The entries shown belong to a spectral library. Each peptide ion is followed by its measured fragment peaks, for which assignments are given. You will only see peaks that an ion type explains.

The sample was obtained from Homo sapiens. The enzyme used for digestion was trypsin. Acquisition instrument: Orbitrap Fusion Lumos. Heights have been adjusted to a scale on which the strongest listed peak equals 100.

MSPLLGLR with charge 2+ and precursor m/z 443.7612
104.052 21 Imm-M
157.097 7 internal SP-CO
175.119 17 y1
183.149 47 internal PL-CO
185.091 13 internal SP
191.084 39 a2
199.180 13 internal LL-CO
211.143 26 internal PL
219.079 18 b2
227.173 5 internal LL
298.175 4 internal SPL
334.726 71 y6^2
345.224 36 y3
458.308 79 y4
571.393 51 y5
581.308 8 b6-H2O
651.423 6 y6-NH3
668.444 100 y6
755.475 27 y7
Confidence: 99%